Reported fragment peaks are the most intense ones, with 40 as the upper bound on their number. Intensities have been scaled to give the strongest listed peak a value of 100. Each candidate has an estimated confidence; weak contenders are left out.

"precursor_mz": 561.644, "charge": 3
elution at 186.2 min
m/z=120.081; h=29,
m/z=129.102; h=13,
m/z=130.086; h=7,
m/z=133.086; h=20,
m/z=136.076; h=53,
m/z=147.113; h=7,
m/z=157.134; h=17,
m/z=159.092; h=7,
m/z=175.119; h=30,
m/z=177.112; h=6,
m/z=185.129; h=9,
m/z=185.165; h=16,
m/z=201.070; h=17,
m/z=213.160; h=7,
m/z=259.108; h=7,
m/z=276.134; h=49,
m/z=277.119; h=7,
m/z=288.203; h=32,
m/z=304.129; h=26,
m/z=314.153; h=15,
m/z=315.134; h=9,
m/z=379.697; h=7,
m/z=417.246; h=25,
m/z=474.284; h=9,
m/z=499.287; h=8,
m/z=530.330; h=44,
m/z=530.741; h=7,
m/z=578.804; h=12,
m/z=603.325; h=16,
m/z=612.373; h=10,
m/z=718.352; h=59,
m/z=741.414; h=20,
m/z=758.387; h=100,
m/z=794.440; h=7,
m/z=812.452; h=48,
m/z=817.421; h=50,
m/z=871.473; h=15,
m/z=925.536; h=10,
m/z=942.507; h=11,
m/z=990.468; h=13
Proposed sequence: KLQELEAIC(+125.05)IELR
P(correct): 99%
Competing matches: none found
Mods: N-ethylmaleimide on C9; Molecular formula: C74H127N19O23S; Observed mass: 1681.910 Da; Residues whose order the peaks leave open: K1-E4
Assignments:
m/z=120.081; h=29; assignment=?,
m/z=129.102; h=13; assignment=?,
m/z=130.086; h=7; assignment=?,
m/z=133.086; h=20; assignment=?,
m/z=136.076; h=53; assignment=?,
m/z=147.113; h=7; assignment=?,
m/z=157.134; h=17; assignment=int(AI-CO),
m/z=159.092; h=7; assignment=?,
m/z=175.119; h=30; assignment=y1+,
m/z=177.112; h=6; assignment=b3-NH3++,
m/z=185.129; h=9; assignment=int(AI),
m/z=185.165; h=16; assignment=?,
m/z=201.070; h=17; assignment=?,
m/z=213.160; h=7; assignment=?,
m/z=259.108; h=7; assignment=?,
m/z=276.134; h=49; assignment=?,
m/z=277.119; h=7; assignment=?,
m/z=288.203; h=32; assignment=y2+,
m/z=304.129; h=26; assignment=?,
m/z=314.153; h=15; assignment=?,
m/z=315.134; h=9; assignment=?,
m/z=379.697; h=7; assignment=y5++,
m/z=417.246; h=25; assignment=y3+,
m/z=474.284; h=9; assignment=?,
m/z=499.287; h=8; assignment=b4+,
m/z=530.330; h=44; assignment=y4+,
m/z=530.741; h=7; assignment=?,
m/z=578.804; h=12; assignment=?,
m/z=603.325; h=16; assignment=?,
m/z=612.373; h=10; assignment=b5+,
m/z=718.352; h=59; assignment=?,
m/z=741.414; h=20; assignment=b6+,
m/z=758.387; h=100; assignment=y5+,
m/z=794.440; h=7; assignment=b7-H2O+,
m/z=812.452; h=48; assignment=b7+,
m/z=817.421; h=50; assignment=?,
m/z=871.473; h=15; assignment=y6+,
m/z=925.536; h=10; assignment=b8+,
m/z=942.507; h=11; assignment=y7+,
m/z=990.468; h=13; assignment=?

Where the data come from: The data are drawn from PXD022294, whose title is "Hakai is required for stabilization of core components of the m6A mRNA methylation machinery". Derived from Drosophila melanogaster. Protein cleavage by trypsin. Run on Q Exactive Plus, fragmented with HCD.